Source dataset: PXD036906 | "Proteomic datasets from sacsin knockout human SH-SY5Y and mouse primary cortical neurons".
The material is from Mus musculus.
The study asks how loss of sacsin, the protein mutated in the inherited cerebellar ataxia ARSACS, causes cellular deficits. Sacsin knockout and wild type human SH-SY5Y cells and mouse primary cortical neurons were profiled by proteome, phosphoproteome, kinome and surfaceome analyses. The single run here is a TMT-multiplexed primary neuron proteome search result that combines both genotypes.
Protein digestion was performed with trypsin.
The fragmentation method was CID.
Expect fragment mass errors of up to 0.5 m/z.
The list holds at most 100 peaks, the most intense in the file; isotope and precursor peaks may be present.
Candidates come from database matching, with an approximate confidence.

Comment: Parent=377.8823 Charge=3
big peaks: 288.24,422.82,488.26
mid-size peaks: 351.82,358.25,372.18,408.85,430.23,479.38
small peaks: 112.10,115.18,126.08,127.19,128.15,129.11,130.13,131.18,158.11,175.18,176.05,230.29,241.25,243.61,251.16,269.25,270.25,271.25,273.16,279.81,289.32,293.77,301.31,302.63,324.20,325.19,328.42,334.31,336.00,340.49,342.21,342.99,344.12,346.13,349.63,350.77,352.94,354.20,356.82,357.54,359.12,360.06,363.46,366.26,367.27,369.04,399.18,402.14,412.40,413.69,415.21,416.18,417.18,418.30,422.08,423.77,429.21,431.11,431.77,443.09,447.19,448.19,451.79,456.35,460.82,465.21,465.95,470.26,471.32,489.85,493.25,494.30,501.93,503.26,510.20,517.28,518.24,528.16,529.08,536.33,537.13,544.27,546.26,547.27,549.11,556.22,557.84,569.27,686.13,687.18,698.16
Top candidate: [+229.1629]-AEREELR - confident, 99%
Mods: a TMT 6/10/11-plex tag on the N-terminus
Calculated monoisotopic mass: 1130.6247 Da
Precursor error: +0.3 ppm
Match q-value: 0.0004
Organism: Mus musculus
Annotation: y1-NH3+ at 158.11; y1+ at 175.18; y2+ at 288.24; b3++ at 293.77; b1+ at 301.31; y5++ at 351.82; b4++ at 358.25; parent-H2O+++ at 372.18; y3+ at 417.18; y3+ isotope at 418.30; b5++ at 422.82; b2+ at 430.23; b2+ isotope at 431.11; b6++ at 479.38; y4+ at 546.26; y4+ isotope at 547.27